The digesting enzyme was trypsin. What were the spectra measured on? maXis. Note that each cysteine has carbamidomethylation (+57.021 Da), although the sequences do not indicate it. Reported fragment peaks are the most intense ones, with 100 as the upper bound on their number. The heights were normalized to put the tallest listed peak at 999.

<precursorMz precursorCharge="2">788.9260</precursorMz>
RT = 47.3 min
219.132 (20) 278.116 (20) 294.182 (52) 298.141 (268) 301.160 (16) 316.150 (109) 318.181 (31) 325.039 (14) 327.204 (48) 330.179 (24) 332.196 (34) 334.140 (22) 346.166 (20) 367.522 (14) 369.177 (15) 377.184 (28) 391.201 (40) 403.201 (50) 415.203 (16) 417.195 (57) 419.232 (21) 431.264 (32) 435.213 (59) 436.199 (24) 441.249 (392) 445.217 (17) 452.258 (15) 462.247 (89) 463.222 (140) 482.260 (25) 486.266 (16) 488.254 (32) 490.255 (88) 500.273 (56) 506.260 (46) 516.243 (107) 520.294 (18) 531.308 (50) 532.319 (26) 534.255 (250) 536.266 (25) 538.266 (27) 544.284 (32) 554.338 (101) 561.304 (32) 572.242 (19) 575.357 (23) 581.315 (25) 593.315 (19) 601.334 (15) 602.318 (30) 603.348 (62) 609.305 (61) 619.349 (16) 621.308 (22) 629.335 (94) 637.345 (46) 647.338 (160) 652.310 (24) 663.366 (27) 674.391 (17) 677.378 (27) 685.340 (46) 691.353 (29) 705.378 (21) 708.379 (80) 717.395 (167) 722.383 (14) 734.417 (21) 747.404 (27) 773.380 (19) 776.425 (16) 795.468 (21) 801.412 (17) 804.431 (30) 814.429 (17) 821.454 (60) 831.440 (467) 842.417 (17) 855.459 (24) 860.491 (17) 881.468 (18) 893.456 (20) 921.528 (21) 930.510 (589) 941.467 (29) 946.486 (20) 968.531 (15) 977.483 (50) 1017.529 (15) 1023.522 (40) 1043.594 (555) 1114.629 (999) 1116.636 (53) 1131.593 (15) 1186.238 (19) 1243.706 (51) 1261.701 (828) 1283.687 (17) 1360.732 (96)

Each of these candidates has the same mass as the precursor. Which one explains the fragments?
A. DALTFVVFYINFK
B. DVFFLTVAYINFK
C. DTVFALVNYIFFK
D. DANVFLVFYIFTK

Answer: C, DTVFALVNYIFFK.

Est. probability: 99%
Marked peaks:
278.116	int. NY
294.182	y2
298.141	b3-H2O
316.150	b3
318.181	int. VFA
327.204	int. LVN
332.196	int. FAL
377.184	int. VNY
391.201	int. NYI
419.232	int. TVFA
431.264	int. VFAL
441.249	y3
445.217	b4-H2O
463.222	b4
506.260	a5
516.243	b5-H2O
534.255	b5
538.266	int. NYIF
554.338	y4
619.349	a6
629.335	b6-H2O
647.338	b6
717.395	y5
814.429	y6-NH3
831.440	y6
930.510	y7
1023.522	b9
1043.594	y8
1114.629	y9
1261.701	y10
1283.687	b11